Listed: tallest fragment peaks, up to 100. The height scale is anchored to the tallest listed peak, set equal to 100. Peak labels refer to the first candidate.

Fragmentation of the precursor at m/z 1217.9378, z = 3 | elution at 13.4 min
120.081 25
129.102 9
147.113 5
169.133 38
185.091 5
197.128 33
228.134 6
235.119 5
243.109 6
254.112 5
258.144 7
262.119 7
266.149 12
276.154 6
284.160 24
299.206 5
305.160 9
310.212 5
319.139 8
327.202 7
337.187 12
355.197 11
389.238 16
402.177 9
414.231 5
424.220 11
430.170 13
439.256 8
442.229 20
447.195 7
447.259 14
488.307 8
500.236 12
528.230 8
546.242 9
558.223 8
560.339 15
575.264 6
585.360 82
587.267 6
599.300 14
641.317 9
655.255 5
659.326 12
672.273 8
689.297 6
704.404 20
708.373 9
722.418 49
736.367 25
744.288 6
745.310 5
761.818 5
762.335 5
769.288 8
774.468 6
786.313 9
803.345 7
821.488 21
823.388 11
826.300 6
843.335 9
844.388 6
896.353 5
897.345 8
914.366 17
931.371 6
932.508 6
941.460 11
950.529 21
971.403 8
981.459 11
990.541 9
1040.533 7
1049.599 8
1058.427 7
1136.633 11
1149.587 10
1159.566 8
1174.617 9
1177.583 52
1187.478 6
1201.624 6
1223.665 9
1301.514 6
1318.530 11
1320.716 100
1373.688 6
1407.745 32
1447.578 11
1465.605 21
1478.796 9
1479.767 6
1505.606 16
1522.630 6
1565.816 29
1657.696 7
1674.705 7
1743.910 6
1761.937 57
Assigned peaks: [(147.113, "y1"), (276.154, "y2"), (389.238, "y3"), (488.307, "y4"), (585.360, "y5"), (722.418, "y6"), (821.488, "y7"), (950.529, "y8"), (1049.599, "y9"), (1136.633, "y10"), (1223.665, "y11"), (1320.716, "y12"), (1407.745, "y13"), (1478.796, "y14"), (1565.816, "y15"), (1761.937, "y17"), (447.195, "b5"), (689.297, "b7"), (803.345, "b8"), (1318.530, "b14"), (1465.605, "b15"), (1522.630, "b16"), (129.102, "y1-18"), (258.144, "y2-18"), (704.404, "y6-18"), (1743.910, "y17-18"), (430.170, "b5-17"), (672.273, "b7-17"), (786.313, "b8-17"), (843.335, "b9-17"), (914.366, "b10-17"), (971.403, "b11-17"), (1058.427, "b12-17"), (1187.478, "b13-17"), (1301.514, "b14-17"), (1505.606, "b16-17"), (169.133, "internal VP-28"), (185.091, "internal SP"), (197.128, "internal VP"), (228.134, "internal GLG"), (235.119, "internal HP"), (243.109, "internal NQ"), (262.119, "internal FN"), (266.149, "internal PVS-18"), (284.160, "internal PVS"), (310.212, "internal PVL"), (319.139, "internal GFN"), (327.202, "internal GLGV"), (355.197, "internal PVSA"), (439.256, "internal PVLE"), (442.229, "internal PVSAS"), (500.236, "internal PSSVE"), (599.300, "internal PSSVEV"), (120.081, "Imm-F")]
ID: GAGFNQNNGAGSENFGLGVVPVSASPSSVEVHPVLEK, very strong
Molecular formula: C159H247N45O54 | Calculated monoisotopic mass: 3650.7965 Da | Precursor error: -1.3 ppm | Explained intensity: 68% | Bond coverage: 22 of 36 | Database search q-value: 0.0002 | Neutral mass: 3650.792 Da | Order not fixed by the main ion series: G1-N5, Q6-N7, G9-N14, L17-V20, P21-V22

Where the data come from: The sample: material: cells. The digest was prepared with trypsin. Run on Orbitrap Fusion Lumos.